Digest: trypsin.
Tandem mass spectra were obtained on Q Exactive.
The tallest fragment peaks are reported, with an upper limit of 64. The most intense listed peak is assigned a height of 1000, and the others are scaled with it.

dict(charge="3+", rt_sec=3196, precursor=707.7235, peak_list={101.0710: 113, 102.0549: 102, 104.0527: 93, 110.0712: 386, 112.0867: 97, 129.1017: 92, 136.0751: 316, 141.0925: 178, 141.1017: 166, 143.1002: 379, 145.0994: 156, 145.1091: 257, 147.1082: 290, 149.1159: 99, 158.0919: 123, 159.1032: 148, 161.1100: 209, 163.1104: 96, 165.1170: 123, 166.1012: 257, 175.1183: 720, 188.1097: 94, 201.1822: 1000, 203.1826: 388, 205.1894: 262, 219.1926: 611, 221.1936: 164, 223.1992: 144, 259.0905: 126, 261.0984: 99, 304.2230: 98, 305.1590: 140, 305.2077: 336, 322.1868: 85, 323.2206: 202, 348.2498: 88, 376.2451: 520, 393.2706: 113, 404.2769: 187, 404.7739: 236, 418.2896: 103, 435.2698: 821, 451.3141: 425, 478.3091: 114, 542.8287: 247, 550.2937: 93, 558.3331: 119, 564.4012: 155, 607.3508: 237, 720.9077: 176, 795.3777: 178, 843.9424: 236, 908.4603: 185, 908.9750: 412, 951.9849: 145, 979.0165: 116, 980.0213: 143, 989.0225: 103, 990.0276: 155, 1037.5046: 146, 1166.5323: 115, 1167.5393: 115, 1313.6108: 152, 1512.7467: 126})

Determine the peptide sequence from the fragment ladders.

A neutral mass of 2120.149 Da follows from the precursor at m/z 707.7235 with charge 3+.

The y series goes from the C-terminus, and its starting value is water plus a proton (19.018):
y1 175.1183: +156.1005 = R
y2 322.1868: +147.0685 = F
y3 435.2698: +113.0830 = L/I
y4 550.2937: +115.0239 = D
y6 795.3777: +245.0840 = a gap that could be M + N
y7 908.4603: +113.0826 = L/I
y8 1037.5046: +129.0443 = E
y9 1166.5323: +129.0277 = E
y10 1313.6108: +147.0785 = F
Spacing between the final y ion and MH+: 807.55 = a gap that could be A + K(+304.21), after taking off the terminal +304.21

Partial sequence: [gap 807.55]FEEL[gap 245.0840]DLFR. I and L are not distinguished.

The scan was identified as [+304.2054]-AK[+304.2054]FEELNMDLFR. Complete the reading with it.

- [+304.2054]-AK[+304.2054]: calculated 807.543, observed 807.55
- NM: calculated 245.083, observed 245.0840
The peptide's calculated mass is 2120.155 Da.

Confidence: high
Identified fragments: 102.0549 = immonium E | 104.0527 = immonium M | 112.0867 = immonium R-17 | 158.0919 = y1-17 | 175.1183 = y1 | 305.1590 = y2-17 | 305.2077 = cleaved tag | 322.1868 = y2 | 348.2498 = a1 | 376.2451 = b1 | 404.7739 = b2^2+ | 435.2698 = y3 | 478.3091 = b3^2+ | 542.8287 = b4^2+ | 550.2937 = y4 | 607.3508 = b5^2+ | 720.9077 = b7^2+ | 795.3777 = y6 | 843.9424 = b9^2+ | 908.4603 = y7 | 1037.5046 = y8 | 1166.5323 = y9 | 1167.5393 = y9 isotope | 1313.6108 = y10